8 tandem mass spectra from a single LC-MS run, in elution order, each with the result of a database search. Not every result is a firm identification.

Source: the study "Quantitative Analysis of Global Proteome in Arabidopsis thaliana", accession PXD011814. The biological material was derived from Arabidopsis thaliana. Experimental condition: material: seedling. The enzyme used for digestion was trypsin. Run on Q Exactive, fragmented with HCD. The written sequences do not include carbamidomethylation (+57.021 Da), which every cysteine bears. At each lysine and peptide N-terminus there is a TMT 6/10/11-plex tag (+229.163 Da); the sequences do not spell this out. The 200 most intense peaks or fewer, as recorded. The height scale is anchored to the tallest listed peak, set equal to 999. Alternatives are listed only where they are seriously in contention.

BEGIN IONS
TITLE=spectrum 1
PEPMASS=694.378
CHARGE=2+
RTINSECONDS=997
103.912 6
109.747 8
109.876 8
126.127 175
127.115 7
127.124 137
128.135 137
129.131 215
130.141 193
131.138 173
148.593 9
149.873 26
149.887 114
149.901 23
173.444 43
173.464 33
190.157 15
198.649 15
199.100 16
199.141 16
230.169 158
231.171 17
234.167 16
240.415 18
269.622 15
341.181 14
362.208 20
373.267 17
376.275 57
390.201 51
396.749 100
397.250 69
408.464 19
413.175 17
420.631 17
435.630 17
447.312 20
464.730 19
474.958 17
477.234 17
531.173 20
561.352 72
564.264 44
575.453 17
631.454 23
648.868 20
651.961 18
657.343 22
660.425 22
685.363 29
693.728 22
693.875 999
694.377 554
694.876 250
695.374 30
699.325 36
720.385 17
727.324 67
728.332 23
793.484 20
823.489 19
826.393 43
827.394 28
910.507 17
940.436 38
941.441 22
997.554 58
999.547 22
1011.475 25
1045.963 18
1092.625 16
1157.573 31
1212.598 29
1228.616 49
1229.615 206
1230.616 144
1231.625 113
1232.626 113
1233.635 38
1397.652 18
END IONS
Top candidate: CSSYVNAK selected as M+1
Probability: 99%
Peak identities:
126.127	tag reporter
127.124	tag reporter
128.135	tag reporter
129.131	tag reporter
130.141	tag reporter
131.138	tag reporter
230.169	cleaved tag
231.171	cleaved tag 13C
362.208	a1
376.275	y1
390.201	b1
447.312	y2
477.234	b2
561.352	y3
564.264	b3
660.425	y4
685.363	p-NH3++
693.875	p++
694.377	p++ 13C
694.876	p++ 13C2
695.374	p++ 13C3
727.324	b4
728.332	b4 13C
823.489	y5
826.393	b5
827.394	b5 13C
910.507	y6
940.436	b6
941.441	b6 13C
997.554	y7
1011.475	b7

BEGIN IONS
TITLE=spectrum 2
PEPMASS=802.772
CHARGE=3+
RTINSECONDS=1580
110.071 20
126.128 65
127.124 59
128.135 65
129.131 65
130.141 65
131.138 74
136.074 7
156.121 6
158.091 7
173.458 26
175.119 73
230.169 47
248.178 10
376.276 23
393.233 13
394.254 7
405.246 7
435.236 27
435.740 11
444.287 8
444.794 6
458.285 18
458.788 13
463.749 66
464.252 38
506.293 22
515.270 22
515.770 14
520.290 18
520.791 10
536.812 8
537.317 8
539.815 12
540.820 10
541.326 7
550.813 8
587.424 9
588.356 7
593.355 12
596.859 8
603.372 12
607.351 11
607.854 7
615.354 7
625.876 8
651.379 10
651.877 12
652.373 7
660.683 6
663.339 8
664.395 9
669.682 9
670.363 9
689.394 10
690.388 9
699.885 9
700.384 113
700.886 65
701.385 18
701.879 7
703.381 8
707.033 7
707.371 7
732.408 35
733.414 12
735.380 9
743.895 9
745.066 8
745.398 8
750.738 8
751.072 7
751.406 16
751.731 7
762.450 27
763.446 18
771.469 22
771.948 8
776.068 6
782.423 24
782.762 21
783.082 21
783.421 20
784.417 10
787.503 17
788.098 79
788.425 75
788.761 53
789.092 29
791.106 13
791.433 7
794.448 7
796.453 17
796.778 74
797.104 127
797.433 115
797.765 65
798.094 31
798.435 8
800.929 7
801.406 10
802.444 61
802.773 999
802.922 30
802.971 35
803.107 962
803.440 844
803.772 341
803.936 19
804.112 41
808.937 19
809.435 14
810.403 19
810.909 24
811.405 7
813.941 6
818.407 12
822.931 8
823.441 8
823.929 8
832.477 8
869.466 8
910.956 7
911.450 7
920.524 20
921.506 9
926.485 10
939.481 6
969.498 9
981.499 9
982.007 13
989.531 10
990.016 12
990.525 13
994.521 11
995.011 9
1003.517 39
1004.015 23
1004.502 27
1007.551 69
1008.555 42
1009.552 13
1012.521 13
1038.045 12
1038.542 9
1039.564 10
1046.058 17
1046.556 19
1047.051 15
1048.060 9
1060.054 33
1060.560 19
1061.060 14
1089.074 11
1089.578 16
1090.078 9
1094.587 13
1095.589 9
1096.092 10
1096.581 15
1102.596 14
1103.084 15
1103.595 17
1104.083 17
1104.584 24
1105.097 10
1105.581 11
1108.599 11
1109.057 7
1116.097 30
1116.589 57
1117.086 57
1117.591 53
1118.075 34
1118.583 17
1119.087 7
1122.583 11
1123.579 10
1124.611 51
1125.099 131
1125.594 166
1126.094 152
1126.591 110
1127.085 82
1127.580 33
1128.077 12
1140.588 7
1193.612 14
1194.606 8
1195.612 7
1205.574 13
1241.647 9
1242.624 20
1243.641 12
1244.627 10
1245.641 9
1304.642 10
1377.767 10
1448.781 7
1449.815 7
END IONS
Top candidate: not identified

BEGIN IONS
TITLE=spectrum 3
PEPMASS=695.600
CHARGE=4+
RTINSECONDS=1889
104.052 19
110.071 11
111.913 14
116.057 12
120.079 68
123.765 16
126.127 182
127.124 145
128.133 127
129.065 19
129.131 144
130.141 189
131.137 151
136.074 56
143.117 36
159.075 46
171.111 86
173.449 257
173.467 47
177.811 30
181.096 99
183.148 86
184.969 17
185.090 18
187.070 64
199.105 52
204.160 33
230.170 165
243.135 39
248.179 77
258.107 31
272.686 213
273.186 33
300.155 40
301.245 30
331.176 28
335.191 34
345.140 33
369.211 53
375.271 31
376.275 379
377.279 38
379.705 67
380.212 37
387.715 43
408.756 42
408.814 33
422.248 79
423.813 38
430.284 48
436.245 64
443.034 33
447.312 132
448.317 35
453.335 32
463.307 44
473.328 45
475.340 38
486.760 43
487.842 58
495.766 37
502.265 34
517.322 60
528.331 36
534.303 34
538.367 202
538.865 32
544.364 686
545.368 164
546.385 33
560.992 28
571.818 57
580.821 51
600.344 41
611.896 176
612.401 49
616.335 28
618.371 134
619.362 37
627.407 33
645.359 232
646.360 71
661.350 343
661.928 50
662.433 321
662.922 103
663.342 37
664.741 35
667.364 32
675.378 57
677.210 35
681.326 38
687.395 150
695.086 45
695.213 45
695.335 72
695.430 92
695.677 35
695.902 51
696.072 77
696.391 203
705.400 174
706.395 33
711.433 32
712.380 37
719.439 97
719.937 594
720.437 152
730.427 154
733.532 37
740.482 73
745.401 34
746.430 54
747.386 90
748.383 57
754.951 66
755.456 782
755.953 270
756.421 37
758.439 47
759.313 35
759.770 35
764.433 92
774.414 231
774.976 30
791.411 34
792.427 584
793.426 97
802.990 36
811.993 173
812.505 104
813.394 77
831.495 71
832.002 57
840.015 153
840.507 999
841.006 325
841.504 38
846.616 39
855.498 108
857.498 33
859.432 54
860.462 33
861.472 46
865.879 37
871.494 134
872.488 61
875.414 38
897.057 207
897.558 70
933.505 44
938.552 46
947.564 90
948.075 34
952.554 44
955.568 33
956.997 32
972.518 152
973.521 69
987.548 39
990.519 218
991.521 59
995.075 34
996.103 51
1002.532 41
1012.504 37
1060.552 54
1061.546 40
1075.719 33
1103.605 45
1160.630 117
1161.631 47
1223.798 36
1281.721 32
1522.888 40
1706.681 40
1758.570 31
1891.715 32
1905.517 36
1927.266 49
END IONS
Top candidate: M[Oxidation]GINPIMMSAGELESGN[Deamidated]AGEPAK
Probability: 60%
Runners-up: M[Oxidation]GINPIMMSAGELESGNAGEPAK selected as M+1 30%
The 1 Da shift has two readings: isotope or deamidation.
Peak identities for the first candidate:
104.052	imm M
126.127	tag reporter
127.124	tag reporter
128.133	tag reporter
129.131	tag reporter
130.141	tag reporter
131.137	tag reporter
230.170	cleaved tag
272.686	y3++
273.186	y3++ 13C
376.275	y1
377.279	y1 13C
430.284	y2-NH3
447.312	y2
448.317	y2 13C
544.364	y3
545.368	y3 13C
661.350	b4
730.427	y5
871.494	b6
1002.532	b7
1060.552	y9
1061.546	y9 13C

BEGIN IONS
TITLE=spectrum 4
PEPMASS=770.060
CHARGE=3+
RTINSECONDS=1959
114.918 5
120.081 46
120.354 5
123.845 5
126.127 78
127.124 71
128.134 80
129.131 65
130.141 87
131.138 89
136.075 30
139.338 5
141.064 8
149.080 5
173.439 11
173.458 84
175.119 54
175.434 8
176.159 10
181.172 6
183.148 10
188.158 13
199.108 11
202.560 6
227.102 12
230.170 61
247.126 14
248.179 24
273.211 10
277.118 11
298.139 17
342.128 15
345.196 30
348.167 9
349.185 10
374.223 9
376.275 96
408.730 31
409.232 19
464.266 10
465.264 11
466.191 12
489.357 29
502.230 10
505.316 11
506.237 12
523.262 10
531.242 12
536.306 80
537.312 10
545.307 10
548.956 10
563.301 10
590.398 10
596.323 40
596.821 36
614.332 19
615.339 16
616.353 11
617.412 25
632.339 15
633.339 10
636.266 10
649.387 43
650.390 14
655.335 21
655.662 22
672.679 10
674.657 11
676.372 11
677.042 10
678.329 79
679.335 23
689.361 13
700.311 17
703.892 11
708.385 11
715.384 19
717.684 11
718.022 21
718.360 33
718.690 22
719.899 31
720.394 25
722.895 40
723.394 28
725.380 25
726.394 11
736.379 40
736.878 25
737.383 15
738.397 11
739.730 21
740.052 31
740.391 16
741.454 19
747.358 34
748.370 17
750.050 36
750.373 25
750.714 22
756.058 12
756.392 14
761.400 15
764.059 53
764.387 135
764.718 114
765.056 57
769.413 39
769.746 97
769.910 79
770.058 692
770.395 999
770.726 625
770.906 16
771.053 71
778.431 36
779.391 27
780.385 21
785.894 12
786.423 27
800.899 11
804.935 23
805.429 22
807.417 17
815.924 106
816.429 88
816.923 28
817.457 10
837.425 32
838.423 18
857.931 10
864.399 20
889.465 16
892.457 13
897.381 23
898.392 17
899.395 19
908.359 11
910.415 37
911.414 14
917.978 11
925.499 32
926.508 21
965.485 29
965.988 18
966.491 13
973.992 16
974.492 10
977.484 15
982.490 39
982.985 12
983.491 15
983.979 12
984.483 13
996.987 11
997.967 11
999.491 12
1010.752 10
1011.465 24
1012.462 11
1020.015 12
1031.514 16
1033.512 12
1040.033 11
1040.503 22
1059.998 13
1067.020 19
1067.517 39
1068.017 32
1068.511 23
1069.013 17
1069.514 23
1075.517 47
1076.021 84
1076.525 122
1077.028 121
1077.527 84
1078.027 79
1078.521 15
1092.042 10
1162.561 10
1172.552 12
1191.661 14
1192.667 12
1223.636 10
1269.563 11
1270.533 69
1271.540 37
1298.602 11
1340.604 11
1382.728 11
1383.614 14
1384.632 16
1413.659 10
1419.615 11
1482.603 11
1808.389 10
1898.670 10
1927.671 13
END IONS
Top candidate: DFADGELKDELFCIR and a sodium ion in place of a proton (+21.982 Da), position not fixed by the fragments
Probability: 90%
Peak identities:
120.081	imm F
126.127	tag reporter
127.124	tag reporter
128.134	tag reporter
129.131	tag reporter
130.141	tag reporter
131.138	tag reporter
175.119	y1
230.170	cleaved tag
345.196	b1
464.266	a2
563.301	b3
678.329	b4
679.335	b4 13C
708.385	y5
722.895	y9++
723.394	y9++ 13C
736.379	b9++
736.878	b9++ 13C
737.383	b9++ 13C2
764.059	p-H2O+++
764.387	p-NH3+++
764.718	p-NH3+++ 13C
765.056	p-NH3+++ 13C2
770.058	p+++
770.395	p+++ 13C
770.726	p+++ 13C2
771.053	p+++ 13C3
800.899	b10++
807.417	y11-NH3++
815.924	y11++
816.429	y11++ 13C
837.425	y6
838.423	y6 13C
864.399	b6
973.992	y14-NH3++
974.492	y14-NH3++ 13C
977.484	b7
982.490	y14++
982.985	y14++ 13C
983.491	y14++ 13C2
1067.517	b14++
1068.017	b14++ 13C
1068.511	b14++ 13C2
1069.013	b14++ 13C3

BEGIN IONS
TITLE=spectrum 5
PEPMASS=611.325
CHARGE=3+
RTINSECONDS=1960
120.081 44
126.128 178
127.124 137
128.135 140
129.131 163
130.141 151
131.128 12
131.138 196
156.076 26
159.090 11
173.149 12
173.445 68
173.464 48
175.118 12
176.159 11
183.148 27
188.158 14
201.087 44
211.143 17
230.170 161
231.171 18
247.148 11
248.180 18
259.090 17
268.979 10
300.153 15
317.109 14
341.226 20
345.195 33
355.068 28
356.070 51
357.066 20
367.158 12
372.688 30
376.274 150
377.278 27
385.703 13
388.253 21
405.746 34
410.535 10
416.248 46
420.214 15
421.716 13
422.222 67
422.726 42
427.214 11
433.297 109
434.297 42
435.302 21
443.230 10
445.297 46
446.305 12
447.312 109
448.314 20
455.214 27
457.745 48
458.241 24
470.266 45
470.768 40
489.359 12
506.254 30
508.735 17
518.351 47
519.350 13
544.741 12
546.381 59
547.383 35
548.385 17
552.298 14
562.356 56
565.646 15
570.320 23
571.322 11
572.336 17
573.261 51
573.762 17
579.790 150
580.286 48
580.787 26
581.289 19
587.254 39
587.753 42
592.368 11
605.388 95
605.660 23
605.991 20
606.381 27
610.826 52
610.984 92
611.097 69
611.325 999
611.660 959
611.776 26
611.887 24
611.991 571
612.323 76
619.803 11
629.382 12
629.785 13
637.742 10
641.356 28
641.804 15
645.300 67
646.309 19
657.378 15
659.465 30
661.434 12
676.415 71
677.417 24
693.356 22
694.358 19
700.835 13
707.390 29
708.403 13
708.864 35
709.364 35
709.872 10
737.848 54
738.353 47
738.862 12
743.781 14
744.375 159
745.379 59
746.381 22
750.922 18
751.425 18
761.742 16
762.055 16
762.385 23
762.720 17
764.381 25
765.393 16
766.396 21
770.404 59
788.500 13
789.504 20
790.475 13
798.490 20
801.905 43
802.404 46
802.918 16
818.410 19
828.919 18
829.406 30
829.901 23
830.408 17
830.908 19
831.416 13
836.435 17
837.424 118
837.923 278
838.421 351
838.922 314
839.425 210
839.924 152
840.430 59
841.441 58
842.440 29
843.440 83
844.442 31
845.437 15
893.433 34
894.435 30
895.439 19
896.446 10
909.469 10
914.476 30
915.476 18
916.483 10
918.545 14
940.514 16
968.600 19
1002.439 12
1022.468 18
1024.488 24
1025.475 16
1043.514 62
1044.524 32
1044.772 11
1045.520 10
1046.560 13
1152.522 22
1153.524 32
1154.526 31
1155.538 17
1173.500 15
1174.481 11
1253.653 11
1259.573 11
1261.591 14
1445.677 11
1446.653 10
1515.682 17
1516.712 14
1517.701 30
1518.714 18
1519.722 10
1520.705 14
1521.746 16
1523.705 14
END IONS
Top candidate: WYNAEEEILGK and a sodium ion in place of a proton (+21.982 Da), position not fixed by the fragments
Probability: 90%
Peak identities:
126.128	tag reporter
127.124	tag reporter
128.135	tag reporter
129.131	tag reporter
130.141	tag reporter
131.138	tag reporter
159.090	imm W
230.170	cleaved tag
231.171	cleaved tag 13C
376.274	y1
377.278	y1 13C
388.253	a1
405.746	y5++
416.248	b1
433.297	y2
434.297	y2 13C
435.302	y2 13C2
470.266	y6++
470.768	y6++ 13C
546.381	y3
547.383	y3 13C
548.385	y3 13C2
611.325	p+++
611.660	p+++ 13C
611.991	p+++ 13C2
612.323	p+++ 13C3
659.465	y4
693.356	b3
694.358	b3 13C
708.864	y10++
709.364	y10++ 13C
764.381	b4
893.433	b5
894.435	b5 13C
895.439	b5 13C2
896.446	b5 13C3
916.483	p++
1022.468	b6
1173.500	b7
1253.653	y9

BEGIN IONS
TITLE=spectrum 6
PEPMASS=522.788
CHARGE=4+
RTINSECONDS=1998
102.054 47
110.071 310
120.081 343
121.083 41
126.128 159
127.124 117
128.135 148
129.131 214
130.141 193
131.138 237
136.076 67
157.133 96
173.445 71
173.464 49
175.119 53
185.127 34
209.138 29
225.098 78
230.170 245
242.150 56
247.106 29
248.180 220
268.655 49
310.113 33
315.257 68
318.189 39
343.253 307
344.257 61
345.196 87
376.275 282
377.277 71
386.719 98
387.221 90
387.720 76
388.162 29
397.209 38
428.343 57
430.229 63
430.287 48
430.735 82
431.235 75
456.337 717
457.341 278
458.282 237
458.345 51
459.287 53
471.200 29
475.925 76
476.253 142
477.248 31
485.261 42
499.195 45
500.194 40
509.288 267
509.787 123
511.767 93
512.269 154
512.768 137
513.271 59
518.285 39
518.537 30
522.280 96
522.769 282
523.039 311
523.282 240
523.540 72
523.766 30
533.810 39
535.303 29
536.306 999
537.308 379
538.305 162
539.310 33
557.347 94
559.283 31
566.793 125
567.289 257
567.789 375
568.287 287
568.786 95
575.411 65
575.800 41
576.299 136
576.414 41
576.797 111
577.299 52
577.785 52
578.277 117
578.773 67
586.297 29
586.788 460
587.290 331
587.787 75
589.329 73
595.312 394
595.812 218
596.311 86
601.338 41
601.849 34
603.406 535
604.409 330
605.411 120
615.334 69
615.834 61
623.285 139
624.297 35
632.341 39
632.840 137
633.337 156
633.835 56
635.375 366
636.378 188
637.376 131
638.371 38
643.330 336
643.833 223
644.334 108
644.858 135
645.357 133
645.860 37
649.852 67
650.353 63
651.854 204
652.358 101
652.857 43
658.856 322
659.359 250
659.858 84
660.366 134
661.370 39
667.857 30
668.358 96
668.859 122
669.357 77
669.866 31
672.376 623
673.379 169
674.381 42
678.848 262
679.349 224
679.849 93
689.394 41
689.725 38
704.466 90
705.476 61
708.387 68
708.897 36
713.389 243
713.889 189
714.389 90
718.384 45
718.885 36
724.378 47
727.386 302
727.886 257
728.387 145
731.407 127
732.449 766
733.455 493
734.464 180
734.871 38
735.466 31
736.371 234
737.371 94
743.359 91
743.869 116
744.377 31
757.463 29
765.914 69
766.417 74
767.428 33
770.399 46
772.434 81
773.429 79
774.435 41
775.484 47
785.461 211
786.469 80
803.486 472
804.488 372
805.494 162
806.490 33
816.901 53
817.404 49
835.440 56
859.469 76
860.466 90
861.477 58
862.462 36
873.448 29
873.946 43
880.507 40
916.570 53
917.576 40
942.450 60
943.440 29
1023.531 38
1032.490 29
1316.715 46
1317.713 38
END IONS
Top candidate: unidentified

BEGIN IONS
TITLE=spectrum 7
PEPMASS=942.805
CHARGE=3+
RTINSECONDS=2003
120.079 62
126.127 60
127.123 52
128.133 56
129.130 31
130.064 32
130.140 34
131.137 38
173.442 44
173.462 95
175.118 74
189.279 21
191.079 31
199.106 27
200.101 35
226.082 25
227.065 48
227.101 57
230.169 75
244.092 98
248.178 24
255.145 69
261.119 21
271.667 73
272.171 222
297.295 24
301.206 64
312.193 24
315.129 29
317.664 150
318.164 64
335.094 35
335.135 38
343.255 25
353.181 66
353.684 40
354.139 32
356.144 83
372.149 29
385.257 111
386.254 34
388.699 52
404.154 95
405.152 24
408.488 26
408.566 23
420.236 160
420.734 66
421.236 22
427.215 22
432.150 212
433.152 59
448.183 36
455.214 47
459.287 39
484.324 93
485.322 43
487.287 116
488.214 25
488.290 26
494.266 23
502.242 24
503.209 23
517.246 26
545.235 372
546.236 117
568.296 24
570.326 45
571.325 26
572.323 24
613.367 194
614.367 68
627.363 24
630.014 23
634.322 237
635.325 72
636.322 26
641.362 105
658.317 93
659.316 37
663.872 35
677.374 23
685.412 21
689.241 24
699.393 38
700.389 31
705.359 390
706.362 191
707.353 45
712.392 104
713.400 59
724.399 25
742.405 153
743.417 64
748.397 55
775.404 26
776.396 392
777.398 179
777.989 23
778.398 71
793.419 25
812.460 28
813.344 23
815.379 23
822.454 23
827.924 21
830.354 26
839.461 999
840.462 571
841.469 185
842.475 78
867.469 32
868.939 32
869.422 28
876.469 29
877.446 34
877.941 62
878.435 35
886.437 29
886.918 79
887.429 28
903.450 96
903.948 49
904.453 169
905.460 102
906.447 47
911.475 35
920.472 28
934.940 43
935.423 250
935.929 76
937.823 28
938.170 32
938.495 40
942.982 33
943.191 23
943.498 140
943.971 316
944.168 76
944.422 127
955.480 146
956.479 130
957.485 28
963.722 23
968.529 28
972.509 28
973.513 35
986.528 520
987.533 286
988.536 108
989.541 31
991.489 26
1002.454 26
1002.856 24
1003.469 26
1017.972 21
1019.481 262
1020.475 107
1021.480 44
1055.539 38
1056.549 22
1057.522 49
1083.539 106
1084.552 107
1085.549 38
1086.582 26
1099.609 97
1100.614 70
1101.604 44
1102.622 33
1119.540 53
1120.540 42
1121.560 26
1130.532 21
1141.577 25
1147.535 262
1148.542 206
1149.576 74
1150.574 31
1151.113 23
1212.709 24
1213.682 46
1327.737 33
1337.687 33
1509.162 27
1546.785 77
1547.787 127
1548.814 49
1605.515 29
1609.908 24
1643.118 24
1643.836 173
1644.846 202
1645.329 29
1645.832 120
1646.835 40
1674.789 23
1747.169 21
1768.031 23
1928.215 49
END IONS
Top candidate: ELAENCSEFVTTIVM[Oxidation]QDDIIPR selected as M+1
Probability: 15%
Runners-up: DHNVFGATLVDHRDDAASSGASTPR selected as M+1 15%
Different peptides fit this precursor.
Peak identities for the first candidate:
120.079	imm F
126.127	tag reporter
127.123	tag reporter
128.133	tag reporter
129.130	tag reporter
130.140	tag reporter
131.137	tag reporter
175.118	y1
230.169	cleaved tag
255.145	y2-NH3
272.171	y2
385.257	y3
502.242	y8++
613.367	y5
614.367	y5 13C
1003.469	y8
1084.552	y9-H2O
1085.549	y9-H2O 13C

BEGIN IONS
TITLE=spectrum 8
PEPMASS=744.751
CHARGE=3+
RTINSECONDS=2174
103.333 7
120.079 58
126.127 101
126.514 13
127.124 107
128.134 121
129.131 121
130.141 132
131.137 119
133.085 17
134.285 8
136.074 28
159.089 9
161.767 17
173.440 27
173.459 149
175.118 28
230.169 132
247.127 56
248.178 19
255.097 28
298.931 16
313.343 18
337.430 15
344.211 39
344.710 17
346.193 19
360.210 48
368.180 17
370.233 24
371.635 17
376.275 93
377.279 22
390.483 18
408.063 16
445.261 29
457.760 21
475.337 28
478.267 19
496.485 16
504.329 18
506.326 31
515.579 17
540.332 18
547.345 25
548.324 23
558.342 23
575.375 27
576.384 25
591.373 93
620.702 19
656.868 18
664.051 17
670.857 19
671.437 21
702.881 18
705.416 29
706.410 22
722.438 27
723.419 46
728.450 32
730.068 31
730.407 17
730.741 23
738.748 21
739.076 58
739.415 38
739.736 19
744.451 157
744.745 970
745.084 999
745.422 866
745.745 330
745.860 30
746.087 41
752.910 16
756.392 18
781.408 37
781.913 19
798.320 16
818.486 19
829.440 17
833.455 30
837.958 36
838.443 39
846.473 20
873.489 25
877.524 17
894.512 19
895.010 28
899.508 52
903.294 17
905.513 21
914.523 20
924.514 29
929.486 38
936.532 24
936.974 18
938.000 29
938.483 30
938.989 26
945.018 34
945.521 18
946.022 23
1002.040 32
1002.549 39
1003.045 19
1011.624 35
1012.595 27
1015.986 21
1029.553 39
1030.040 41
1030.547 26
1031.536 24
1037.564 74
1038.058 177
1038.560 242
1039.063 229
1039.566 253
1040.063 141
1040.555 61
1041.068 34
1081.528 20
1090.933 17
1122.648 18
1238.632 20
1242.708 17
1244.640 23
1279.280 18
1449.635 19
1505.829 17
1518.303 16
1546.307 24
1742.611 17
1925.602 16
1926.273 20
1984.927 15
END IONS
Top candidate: none found